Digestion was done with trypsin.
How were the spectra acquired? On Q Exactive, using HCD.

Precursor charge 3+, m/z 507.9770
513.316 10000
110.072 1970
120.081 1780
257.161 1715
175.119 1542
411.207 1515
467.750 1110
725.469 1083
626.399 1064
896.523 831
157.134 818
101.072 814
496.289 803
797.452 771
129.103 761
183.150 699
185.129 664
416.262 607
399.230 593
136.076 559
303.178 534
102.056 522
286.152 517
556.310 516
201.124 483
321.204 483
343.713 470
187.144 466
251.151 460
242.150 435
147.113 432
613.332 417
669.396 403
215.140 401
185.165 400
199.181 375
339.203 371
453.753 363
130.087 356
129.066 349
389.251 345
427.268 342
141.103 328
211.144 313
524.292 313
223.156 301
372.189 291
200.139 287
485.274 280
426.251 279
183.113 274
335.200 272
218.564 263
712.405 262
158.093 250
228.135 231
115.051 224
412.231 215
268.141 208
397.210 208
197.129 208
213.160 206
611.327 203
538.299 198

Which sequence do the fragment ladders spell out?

Given a precursor m/z of 507.9770 and a charge of 3+, the neutral mass equals 1520.909 Da.

y series, reading in from the C-terminus, initial value water plus a proton (19.018):
y1 175.119: +156.101 = R
y2 303.178: +128.059 = Q
y3 416.262: +113.084 = L/I
y4 513.316: +97.054 = P
y5 626.399: +113.083 = L/I
y6 725.469: +99.070 = V
Last y -> MH+ (whole peptide): 796.45 = a stretch that the mass alone does not identify

The b series is read from the N-terminus and starts from a proton (1.007):
b2 185.129: +184.122 = a gap consistent with A + L/I
b? 427.268: +242.139 = a gap consistent with E + L/I, or K + N
b? 556.310: +129.042 = E
b? 669.396: +113.086 = L/I
b? 797.452: +128.056 = Q
b? 896.523: +99.071 = V

The steps fix (184.122 Da)(242.139 Da)ELQVLPLQR, where a mass stands for residues that they leave open. Leu and Ile weigh the same, so both are written L.

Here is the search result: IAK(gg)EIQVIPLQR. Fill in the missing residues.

184.122 = IA (calculated 184.121)
242.139 = K(gg) (calculated 242.138)
The peptide's calculated mass is 1520.904 Da.

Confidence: 99%
Fragment ions: 513.32 -> y4, 257.16 -> y4++, 175.12 -> y1, 725.47 -> y6, 626.40 -> y5, 896.52 -> b7, 157.13 -> a2, 101.07 -> immonium Q, 496.29 -> y4-NH3, 797.45 -> b6, 183.15 -> internal-IP-CO, 185.13 -> b2, 416.26 -> y3, 399.23 -> b6++, 303.18 -> y2, 102.06 -> immonium E, 286.15 -> y2-NH3, 556.31 -> b4, 242.15 -> internal-IQ, 613.33 -> internal-K(gg)EIQ, 669.40 -> b5, 185.17 -> internal-VI-CO, 339.20 -> internal-PLQ, 427.27 -> b3, 211.14 -> internal-IP, 372.19 -> internal-K(gg)E, 200.14 -> internal-QV-CO, 485.27 -> internal-K(gg)EI, 335.20 -> b5++, 158.09 -> y1-NH3, 228.14 -> internal-QV, 213.16 -> internal-VI, 538.30 -> b4-H2O